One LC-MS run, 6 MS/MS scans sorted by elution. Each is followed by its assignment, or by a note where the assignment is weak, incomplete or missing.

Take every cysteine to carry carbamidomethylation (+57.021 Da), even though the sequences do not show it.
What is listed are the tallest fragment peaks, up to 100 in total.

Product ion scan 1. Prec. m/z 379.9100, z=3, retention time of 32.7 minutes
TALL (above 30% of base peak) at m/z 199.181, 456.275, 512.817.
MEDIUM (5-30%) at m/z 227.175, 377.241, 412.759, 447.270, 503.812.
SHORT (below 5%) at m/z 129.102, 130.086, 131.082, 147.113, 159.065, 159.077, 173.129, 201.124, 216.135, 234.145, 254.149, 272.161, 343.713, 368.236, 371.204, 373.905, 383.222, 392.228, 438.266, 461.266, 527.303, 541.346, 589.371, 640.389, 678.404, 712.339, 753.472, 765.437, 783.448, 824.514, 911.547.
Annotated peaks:
y1: 147.113
y2: 234.145
y3: 371.204
y4: 527.303
y5: 640.389
y6: 753.472
y6^2: 377.241
y7: 824.514
y7^2: 412.759
y8: 911.547
y8^2: 456.275
y9^2: 512.817
b2: 227.175
y1-18: 129.102
y1-17: 130.086
y2-18: 216.135
y6-18^2: 368.236
y8-18^2: 447.270
y9-18^2: 503.812
a2: 199.181
p-18^3: 373.905
int(SA-28): 131.082
int(SA): 159.077
int(LS-28): 173.129
int(LS): 201.124
int(LSA-18): 254.149
int(LSA): 272.161
Leading candidate: LLSALIRHSK
Certainty: 0.99
PTMs: none
Molecular formula: C51H92N16O13
Cleavages seen: 9 of 9
Protein's organism: Homo sapiens
Order not fixed by the main ion series: none

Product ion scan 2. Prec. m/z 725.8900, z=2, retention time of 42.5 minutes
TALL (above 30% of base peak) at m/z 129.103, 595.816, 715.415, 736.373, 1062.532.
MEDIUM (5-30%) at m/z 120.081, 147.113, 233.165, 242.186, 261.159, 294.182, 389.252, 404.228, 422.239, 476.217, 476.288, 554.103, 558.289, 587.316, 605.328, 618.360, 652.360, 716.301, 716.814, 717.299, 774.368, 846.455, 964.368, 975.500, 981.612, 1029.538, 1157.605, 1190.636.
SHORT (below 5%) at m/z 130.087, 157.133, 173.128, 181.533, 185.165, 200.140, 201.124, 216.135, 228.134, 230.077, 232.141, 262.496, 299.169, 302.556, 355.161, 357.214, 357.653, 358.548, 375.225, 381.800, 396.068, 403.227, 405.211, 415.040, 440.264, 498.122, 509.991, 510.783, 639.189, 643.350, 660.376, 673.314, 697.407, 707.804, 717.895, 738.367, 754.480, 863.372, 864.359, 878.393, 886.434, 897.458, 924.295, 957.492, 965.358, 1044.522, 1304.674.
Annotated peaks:
y1: 147.113
y2: 294.182
y3: 422.239
y5: 618.360
y6: 715.415
y7: 846.455
y8: 975.500
y9: 1062.532
y10: 1190.636
y10^2: 595.816
y11^2: 652.360
b2: 261.159
b3: 389.252
b4: 476.288
b5: 605.328
b6: 736.373
b9: 1029.538
b10: 1157.605
b11: 1304.674
y1-18: 129.103
y1-17: 130.087
y3-18: 404.228
y3-17: 405.211
y8-18: 957.492
y9-18: 1044.522
y11-18^2: 643.350
b5-18: 587.316
a2: 233.165
int(VQ-28): 200.140
int(KS): 216.135
int(VQ): 228.134
int(LK): 242.186
int(KSEM): 476.217
immonium F: 120.081
Leading candidate: FLKSEMPPVQFK
Certainty: 0.99
PTMs: none
Molecular formula: C69H107N15O17S
Cleavages seen: 10 of 11
Protein's organism: Homo sapiens
Order not fixed by the main ion series: P8-V9

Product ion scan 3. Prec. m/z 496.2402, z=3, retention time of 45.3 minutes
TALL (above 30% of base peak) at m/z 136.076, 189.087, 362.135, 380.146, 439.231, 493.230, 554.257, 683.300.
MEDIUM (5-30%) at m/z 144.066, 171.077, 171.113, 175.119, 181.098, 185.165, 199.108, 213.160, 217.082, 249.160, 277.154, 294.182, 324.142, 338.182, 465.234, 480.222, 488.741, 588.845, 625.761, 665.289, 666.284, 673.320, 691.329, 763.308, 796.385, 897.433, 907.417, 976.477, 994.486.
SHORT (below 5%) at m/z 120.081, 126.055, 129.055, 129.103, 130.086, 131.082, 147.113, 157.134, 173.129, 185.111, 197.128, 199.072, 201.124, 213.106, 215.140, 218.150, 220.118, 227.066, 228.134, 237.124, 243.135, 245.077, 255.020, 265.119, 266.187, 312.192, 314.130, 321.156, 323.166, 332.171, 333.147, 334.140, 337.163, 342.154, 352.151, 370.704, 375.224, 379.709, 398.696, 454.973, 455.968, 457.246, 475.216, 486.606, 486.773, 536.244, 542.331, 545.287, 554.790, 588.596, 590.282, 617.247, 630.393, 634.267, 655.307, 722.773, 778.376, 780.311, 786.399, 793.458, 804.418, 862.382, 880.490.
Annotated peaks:
y1: 175.119
y2: 338.182
y3: 439.231
y3^2: 220.118
y4: 554.257
y5: 683.300
y5^2: 342.154
y6: 796.385
y6^2: 398.696
y7: 897.433
y8: 994.486
b2: 217.082
b3: 380.146
b4: 493.230
b5: 590.282
b6: 691.329
b7: 804.418
y2-17: 321.156
y4-18: 536.244
y5-18: 665.289
y5-18^2: 333.147
y6-18: 778.376
y8-18: 976.477
y8-18^2: 488.741
y9-18^2: 545.287
b2-18: 199.072
b3-18: 362.135
b4-18: 475.216
b6-18: 673.320
b7-18: 786.399
a2: 189.087
a3: 352.151
a4: 465.234
int(PT-28): 171.113
int(PT-18): 181.098
int(TI-18): 197.128
int(PT): 199.108
int(TI): 215.140
int(ED-18): 227.066
int(TY-28): 237.124
int(IE): 243.135
int(ED): 245.077
int(YI-28): 249.160
int(TY): 265.119
int(YI): 277.154
int(IPT-18): 294.182
int(IPT): 312.192
immonium Y: 136.076
Leading candidate: DTYIPTIEDTYR
Certainty: 0.99
PTMs: none
Molecular formula: C66H99N15O24
Cleavages seen: 10 of 11
Protein's organism: Homo sapiens
Order not fixed by the main ion series: D1-T2

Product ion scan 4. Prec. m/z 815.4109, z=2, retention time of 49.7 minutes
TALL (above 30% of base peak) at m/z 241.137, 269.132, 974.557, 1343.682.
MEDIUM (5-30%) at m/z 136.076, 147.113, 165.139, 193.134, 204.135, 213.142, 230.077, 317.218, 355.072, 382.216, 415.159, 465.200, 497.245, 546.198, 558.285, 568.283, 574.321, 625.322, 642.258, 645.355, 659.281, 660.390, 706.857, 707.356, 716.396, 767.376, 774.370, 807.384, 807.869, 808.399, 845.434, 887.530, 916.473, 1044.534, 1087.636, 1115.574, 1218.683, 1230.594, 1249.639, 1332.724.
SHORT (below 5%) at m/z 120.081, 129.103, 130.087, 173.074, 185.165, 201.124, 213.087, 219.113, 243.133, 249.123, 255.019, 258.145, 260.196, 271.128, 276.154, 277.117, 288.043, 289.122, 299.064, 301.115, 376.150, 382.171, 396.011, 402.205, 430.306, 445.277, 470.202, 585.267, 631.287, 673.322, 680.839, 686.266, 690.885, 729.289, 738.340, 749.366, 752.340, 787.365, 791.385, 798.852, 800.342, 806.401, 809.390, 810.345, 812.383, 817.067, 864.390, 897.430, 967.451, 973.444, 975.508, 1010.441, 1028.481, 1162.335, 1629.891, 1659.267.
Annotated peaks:
y1: 147.113
y2: 204.135
y3: 317.218
y4: 445.277
y5: 574.321
y6: 645.355
y7: 716.396
y8: 845.434
y9: 916.473
y10: 1044.534
y11: 1115.574
y11^2: 558.285
y12: 1230.594
y13: 1343.682
y1-18: 129.103
y1-17: 130.087
b2-18: 269.132
b3-18: 382.216
b4-18: 497.245
b5-18: 568.283
b7-18: 767.376
b9-18: 967.451
p-18^2: 806.401
Leading candidate: [Acetyl]-MLIDAQAEAAEQLGK
Certainty: 0.99
PTMs: acetylation on the N-terminus
Molecular formula: C69H116N18O25S
Cleavages seen: 13 of 14
Protein's organism: Homo sapiens
Order not fixed by the main ion series: M1-L2

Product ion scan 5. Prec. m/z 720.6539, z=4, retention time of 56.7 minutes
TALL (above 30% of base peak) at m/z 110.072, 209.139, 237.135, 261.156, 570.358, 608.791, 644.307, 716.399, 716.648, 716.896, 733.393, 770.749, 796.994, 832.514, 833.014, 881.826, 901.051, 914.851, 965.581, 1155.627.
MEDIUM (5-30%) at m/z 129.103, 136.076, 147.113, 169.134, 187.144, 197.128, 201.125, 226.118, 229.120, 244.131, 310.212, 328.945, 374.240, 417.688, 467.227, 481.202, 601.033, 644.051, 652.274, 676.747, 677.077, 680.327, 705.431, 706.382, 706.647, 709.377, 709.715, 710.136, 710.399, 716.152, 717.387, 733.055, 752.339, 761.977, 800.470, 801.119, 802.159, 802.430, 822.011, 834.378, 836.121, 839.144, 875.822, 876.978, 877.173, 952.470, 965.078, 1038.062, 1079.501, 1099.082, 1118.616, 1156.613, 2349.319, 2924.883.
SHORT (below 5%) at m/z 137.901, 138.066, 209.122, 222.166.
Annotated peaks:
y1: 147.113
y2: 261.156
y3: 374.240
y5: 570.358
y15^2: 796.994
y16^2: 832.514
y17^2: 901.051
y17^3: 601.033
y18^2: 965.078
y19^3: 676.747
y23^3: 800.470
y25^3: 881.826
y26^3: 914.851
b2: 237.135
b4: 481.202
b6: 652.274
b10: 1079.501
b11^2: 608.791
b12^2: 644.307
b20^3: 709.377
b21^2: 1099.082
b21^3: 733.055
b22^2: 1155.627
b22^3: 770.749
b24^3: 836.121
y1-18: 129.103
y2-17: 244.131
b8-18: 834.378
b8-18^2: 417.688
b9-18^2: 467.227
a2: 209.139
p-18^4: 716.152
p-17^4: 716.399
int(PV-28): 169.134
int(PV): 197.128
int(VT): 201.125
int(VE): 229.120
int(IPV): 310.212
immonium H: 110.072
y19^3 13C: 677.077
b20^3 13C: 709.715
p-17^4 13C: 716.648
p-17^4 13C2: 716.896
b21^3 13C: 733.393
y16^2 13C: 833.014
y18^2 13C: 965.581
Leading candidate: HVEDGNVTVQHAALSALRNLAIPVINK
Certainty: 0.99
PTMs: none
Molecular formula: C126H211N39O38
Cleavages seen: 15 of 26
Protein's organism: Homo sapiens
Order not fixed by the main ion series: E3-D4, G5-N6, V7-T8, A13-L20, P23-V24

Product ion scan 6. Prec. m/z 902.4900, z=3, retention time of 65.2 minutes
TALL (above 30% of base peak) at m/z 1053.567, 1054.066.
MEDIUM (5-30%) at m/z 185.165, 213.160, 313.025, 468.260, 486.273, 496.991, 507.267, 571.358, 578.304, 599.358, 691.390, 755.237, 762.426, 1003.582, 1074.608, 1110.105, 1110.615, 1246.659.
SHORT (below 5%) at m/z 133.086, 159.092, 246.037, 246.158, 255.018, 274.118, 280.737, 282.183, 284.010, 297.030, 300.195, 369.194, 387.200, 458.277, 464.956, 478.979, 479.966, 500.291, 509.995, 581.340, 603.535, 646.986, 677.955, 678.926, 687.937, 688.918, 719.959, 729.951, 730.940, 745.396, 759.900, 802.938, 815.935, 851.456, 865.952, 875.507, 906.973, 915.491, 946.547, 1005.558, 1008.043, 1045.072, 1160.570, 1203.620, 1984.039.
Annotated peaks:
y2: 246.158
y4: 507.267
y5: 578.304
y6: 691.390
y7: 762.426
y8: 875.507
y9: 946.547
y10: 1003.582
y11: 1074.608
y20^2: 1053.567
y21^2: 1110.105
y23^2: 1246.659
b2: 213.160
b3: 300.195
b4: 486.273
b5: 599.358
b14^2: 815.935
b15^2: 851.456
b17^2: 915.491
y7-17: 745.396
b3-18: 282.183
b4-18: 468.260
b5-18: 581.340
b17-17^2: 906.973
a2: 185.165
a4: 458.277
a5: 571.358
int(SW): 274.118
int(LSW-18): 369.194
int(LSW): 387.200
int(LSWI): 500.291
immonium W: 159.092
y20^2 13C: 1054.066
y21^2 13C: 1110.615
Leading candidate: VLSWIPSNNHQLQLAGALAIANFAR picked at isotope +1
Certainty: 0.65
Other contenders: VLSWIPSNN[Deamidated]HQLQLAGALAIANFAR (confidence 0.05); VLSWIPSN[Deamidated]NHQLQLAGALAIANFAR (confidence 0.05); none of these (confidence 0.25)

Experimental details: Origin (species): Homo sapiens. Proteins were proteolysed with trypsin. Precursor fragmentation: HCD.